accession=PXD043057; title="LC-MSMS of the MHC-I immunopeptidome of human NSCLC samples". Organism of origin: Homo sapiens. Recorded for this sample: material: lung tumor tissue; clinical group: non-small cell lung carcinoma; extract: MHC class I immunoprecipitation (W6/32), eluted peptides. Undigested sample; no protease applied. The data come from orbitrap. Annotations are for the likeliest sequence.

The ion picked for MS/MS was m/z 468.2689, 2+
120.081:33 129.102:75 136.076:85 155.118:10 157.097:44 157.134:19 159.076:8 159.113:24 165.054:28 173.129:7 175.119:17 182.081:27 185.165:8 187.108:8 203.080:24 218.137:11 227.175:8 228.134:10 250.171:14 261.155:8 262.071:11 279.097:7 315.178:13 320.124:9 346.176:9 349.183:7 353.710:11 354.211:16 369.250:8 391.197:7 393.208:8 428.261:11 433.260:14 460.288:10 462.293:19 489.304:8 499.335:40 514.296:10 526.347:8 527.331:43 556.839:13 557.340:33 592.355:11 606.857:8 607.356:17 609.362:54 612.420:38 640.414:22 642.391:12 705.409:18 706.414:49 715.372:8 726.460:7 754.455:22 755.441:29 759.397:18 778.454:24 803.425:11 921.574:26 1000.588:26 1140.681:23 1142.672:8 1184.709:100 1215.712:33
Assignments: 136.076 imm Y; 159.076 b2; 182.081 y1; 279.097 y2-NH3; 315.178 b3; 391.197 y3-H2O; 428.261 b4; 499.335 a5; 527.331 b5; 612.420 a6; 640.414 b6; 726.460 a7; 754.455 b7
Candidate: ASRLVLNY (confidence 99%)
Modified residues: none | Chemical formula: C42H70N12O12 | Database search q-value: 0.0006 | From protein: E3 ubiquitin-protein ligase MSL2 (MSL2, Q9HCI7) | Residues: 13-20 | Protein's organism: Homo sapiens | Measured neutral mass: 934.523 Da